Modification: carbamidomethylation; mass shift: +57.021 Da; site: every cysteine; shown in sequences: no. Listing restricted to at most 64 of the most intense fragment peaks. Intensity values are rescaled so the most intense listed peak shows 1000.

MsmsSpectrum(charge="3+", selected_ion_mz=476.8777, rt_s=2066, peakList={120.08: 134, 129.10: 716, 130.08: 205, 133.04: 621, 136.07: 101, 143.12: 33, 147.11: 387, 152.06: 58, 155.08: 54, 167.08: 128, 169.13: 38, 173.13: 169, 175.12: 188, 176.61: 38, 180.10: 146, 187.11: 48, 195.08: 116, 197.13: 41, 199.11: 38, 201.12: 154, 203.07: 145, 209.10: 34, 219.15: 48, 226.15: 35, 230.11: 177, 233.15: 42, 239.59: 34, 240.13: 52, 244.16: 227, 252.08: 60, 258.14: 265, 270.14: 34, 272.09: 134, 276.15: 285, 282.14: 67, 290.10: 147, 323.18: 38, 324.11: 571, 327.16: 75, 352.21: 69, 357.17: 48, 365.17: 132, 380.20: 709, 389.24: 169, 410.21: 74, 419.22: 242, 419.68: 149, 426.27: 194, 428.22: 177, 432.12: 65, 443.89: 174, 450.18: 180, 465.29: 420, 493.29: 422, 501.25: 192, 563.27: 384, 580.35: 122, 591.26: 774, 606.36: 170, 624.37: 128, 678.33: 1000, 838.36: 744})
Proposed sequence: RS(+79.97)PGLCSDSLEK
Reliability: confident, 99%
Theoretical neutral mass: 1427.6116 Da; Precursor error: -0.2 ppm; Matched intensity: 66%; Backbone bonds with an ion: 7 of 11; Source protein: Zinc finger protein 318 (ZNF318, Q5VUA4); Protein's organism: Homo sapiens; Neutral mass: 1427.611 Da
Ion assignments: {"y1-H2O": 129.10, "y1-NH3": 130.08, "imm(C(cam))": 133.04, "y1": 147.11, "internal PG": 155.08, "internal SL-CO": 173.13, "internal SL": 201.12, "internal SD": 203.07, "b4^2": 239.59, "y2-H2O": 258.14, "internal SDS-H2O": 272.09, "y2": 276.15, "internal SDS": 290.10, "b3-H3PO4": 323.18, "b2": 324.11, "b6-H3PO4^2": 327.16, "b4-H3PO4": 380.20, "y3": 389.24, "y7^2": 419.68, "b5-H3PO4": 493.29, "a5": 563.27, "b5": 591.26, "y6": 678.33, "y7": 838.36}

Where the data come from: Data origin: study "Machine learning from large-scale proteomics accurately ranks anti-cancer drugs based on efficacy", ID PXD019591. Species of origin: Homo sapiens. Proteomic and phosphoproteomic profiling of a panel of AML, esophageal and hepatocellular carcinoma cell lines, each grown in three independent cultures, to train a machine learning model that ranks anti-cancer drugs by efficacy. Runs are basal profiles without drug treatment. Conditions of this sample: material: cancer cell line. Digestion: trypsin. The instrument in this experiment was Q Exactive Plus.